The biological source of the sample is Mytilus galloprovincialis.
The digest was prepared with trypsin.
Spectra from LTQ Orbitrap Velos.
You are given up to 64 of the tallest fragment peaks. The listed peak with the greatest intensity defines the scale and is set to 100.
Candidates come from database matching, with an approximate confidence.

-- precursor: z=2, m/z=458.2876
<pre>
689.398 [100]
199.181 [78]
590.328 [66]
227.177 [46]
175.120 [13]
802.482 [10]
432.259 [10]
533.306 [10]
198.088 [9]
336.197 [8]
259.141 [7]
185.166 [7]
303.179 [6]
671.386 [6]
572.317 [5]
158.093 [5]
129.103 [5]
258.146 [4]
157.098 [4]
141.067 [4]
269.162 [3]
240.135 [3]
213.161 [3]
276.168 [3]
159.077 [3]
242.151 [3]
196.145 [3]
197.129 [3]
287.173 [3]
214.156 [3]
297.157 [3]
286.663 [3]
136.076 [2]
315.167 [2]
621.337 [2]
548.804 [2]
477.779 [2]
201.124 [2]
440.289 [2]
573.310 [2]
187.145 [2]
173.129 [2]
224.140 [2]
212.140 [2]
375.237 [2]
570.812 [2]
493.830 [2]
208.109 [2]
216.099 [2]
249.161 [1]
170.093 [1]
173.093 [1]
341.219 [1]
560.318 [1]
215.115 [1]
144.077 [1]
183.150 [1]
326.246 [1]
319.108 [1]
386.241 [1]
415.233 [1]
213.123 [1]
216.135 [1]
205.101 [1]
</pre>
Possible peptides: {"LLVGTGVTR": 0.99}
Chemical formula: C40H74N12O12; Calculated mass: 914.5549 Da; Explained intensity: 86%; Species: Mytilus galloprovincialis
Assigned peaks: 175.120: y1, 276.168: y2, 375.237: y3, 432.259: y4, 533.306: y5, 590.328: y6, 689.398: y7, 802.482: y8, 227.177: b2, 326.246: b3, 158.093: y1-NH3, 259.141: y2-NH3, 415.233: y4-NH3, 572.317: y6-H2O, 286.663: y6-H2O^2, 671.386: y7-H2O, 336.197: y7-H2O^2, 199.181: a2, 129.103: internal VG-CO, 141.067: internal GT-H2O, 157.098: internal VG, 159.077: internal GT, 173.129: internal VT-CO, 185.166: internal LV-CO, 198.088: internal GTG-H2O, 201.124: internal VT, 213.161: internal LV, 216.099: internal GTG, 240.135: internal VGT-H2O, 258.146: internal VGT, 315.167: internal VGTG